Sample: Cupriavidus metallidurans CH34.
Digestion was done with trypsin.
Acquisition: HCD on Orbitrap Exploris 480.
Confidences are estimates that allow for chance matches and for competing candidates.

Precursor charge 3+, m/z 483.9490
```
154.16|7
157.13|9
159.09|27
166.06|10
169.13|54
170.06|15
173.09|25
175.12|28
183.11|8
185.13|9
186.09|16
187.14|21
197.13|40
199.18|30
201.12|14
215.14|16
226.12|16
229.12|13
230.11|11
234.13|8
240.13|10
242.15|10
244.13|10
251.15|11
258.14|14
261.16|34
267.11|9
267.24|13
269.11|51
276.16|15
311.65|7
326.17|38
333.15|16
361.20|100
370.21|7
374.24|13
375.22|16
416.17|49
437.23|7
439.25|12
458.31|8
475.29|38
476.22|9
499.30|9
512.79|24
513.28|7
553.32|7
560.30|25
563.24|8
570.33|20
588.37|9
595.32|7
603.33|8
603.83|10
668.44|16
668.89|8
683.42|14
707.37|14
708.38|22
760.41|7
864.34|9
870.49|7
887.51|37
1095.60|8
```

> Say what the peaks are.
[(230.11, "y2"), (499.30, "y4"), (570.33, "y5"), (683.42, "y6"), (887.51, "y8"), (512.79, "y9++"), (1095.60, "y10"), (870.49, "y8-NH3"), (603.83, "y11-NH3++"), (603.33, "b6-NH3"), (199.18, "a2")]

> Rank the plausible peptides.
ILQAHGFLALRPN [99%]

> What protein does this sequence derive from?
Hydrolase of the alpha/beta superfamily (Rmet_5597, Q1LBM0), residues 77 to 89.

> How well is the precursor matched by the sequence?
A theoretical m/z of 483.9490 puts the error at 0.0 ppm.

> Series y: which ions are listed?
y2, y4, y5, y6, y8, y9 and y10.

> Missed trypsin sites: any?
None present.